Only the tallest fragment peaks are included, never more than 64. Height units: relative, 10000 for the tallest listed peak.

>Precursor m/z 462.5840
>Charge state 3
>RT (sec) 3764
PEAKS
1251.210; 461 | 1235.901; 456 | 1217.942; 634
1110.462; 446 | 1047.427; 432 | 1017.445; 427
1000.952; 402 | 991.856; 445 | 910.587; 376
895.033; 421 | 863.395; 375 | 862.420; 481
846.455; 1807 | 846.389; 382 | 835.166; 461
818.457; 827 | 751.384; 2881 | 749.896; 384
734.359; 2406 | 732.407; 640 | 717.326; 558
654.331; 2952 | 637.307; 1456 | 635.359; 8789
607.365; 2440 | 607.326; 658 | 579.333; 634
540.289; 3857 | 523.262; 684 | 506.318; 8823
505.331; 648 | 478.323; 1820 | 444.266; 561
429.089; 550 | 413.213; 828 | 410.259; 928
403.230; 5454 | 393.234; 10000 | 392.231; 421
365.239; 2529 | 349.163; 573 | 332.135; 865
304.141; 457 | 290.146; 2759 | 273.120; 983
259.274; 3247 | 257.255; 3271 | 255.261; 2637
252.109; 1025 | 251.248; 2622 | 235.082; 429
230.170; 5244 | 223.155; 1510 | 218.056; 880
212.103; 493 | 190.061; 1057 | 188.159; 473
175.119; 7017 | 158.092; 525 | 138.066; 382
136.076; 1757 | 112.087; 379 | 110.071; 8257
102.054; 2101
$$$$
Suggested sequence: [TMT6plex]-YIEPNHIDR (99%)
PTMs: a TMT 6/10/11-plex tag on the N-terminus
Formula: C59[13C]4H97N16[15N]O18
Calculated mass: 1384.7302 Da
Bond coverage: 8 of 8
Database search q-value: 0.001
Protein match: Propionyl-CoA carboxylase alpha chain, mitochondrial (MGAL_10B025747, A0A8B6EHM7)
Protein positions: 599-607
Protein's organism: Mytilus galloprovincialis
Neutral mass: 1384.730 Da
Order not shown by the fragments: none
Marked peaks:
m/z 175.119: y1
m/z 290.146: y2
m/z 403.230: y3
m/z 540.289: y4
m/z 654.331: y5
m/z 751.384: y6
m/z 393.234: b1
m/z 506.318: b2
m/z 635.359: b3
m/z 732.407: b4
m/z 846.455: b5
m/z 158.092: y1-NH3
m/z 273.120: y2-NH3
m/z 523.262: y4-NH3
m/z 637.307: y5-NH3
m/z 734.359: y6-NH3
m/z 862.420: y7-H2O
m/z 863.395: y7-NH3
m/z 365.239: a1
m/z 478.323: a2
m/z 607.365: a3
m/z 818.457: a5
m/z 212.103: int PN
m/z 252.109: int NH
m/z 349.163: int PNH
m/z 102.054: E immonium
m/z 110.071: H immonium
m/z 112.087: R-NH3 immonium
m/z 136.076: Y immonium
m/z 230.170: cleaved tag

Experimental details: Material from Mytilus galloprovincialis was analysed. Experimental condition: run type: fraction series; material: gills; mixed conditions: control, solvent control (acetone) and TDCPP 10 µg/L at 7 and 28 days; extract: high pH reversed-phase peptide fraction; fraction: fraction 2. Cleaved with trypsin. Tandem mass spectra were obtained on LTQ Orbitrap Elite.